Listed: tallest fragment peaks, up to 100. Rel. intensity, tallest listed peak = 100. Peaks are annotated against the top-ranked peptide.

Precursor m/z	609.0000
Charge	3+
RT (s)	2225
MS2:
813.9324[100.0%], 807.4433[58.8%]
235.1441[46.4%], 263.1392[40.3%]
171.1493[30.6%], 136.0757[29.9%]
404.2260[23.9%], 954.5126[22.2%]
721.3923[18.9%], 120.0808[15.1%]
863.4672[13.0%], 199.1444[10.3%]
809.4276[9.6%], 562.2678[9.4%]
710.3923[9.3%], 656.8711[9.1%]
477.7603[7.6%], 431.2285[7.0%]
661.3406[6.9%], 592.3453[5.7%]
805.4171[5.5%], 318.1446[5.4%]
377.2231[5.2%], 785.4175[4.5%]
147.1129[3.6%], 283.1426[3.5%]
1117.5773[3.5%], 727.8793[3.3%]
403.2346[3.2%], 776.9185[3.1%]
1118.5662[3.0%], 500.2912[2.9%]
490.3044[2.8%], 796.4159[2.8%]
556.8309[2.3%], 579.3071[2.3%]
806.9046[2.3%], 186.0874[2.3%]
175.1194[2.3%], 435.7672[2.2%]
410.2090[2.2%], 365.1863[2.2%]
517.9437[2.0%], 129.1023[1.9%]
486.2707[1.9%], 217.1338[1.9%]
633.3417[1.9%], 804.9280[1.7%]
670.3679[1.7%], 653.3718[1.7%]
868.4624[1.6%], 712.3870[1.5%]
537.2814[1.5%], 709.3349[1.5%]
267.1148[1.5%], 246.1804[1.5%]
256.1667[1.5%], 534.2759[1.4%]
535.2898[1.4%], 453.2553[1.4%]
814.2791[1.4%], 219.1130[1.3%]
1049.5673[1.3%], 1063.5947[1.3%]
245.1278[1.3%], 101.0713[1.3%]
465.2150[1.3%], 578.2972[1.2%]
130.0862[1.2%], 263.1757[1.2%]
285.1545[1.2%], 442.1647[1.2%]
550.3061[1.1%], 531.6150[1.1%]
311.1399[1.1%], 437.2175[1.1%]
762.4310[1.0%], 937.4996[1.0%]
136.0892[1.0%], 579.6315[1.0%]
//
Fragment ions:
101.0713	imm. Q
171.1493	a2
175.1194	y1
199.1444	b2
256.1667	b3
285.1545	internal VGQ
435.7672	y8(2+)
500.2912	y9(2+)
556.8309	y10(2+)
592.3453	y11(2+)
656.8711	y12(2+)
712.3870	y13-H2O(2+)
721.3923	y13(2+)
785.4175	y14(2+)
804.9280	y15-H2O(2+)
805.4171	y15-NH3(2+)
813.9324	y15(2+)
863.4672	y16(2+)
Peptide candidates:
1) VVGQEEAIEAVANAIRR	90%
Modifications: none
Calculated monoisotopic mass: 1823.9854 Da
Bonds covered: 10 of 16
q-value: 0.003
From protein: Chaperone protein ClpB (clpB, F0R9X4)
Residues: 568-584
Probable co-eluting peptide: VYFPGYIMVK [z=2] - y1 147.1129, y2 246.1804, b2 263.1392, y3 377.2231, b3 410.2090, y4 490.3044, y5 653.3718, y6 710.3923, y7 807.4433, y8 954.5126, y9 1117.5773

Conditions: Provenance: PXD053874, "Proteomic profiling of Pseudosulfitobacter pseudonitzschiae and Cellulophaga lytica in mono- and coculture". The study covers Cellulophaga lytica and Pseudosulfitobacter pseudonitzschiae. Recorded for this sample: material: cells from agar colonies; medium: RMAR agar (1.2% agar). Protease: trypsin. How were the spectra acquired? On Orbitrap Exploris 480, using HCD.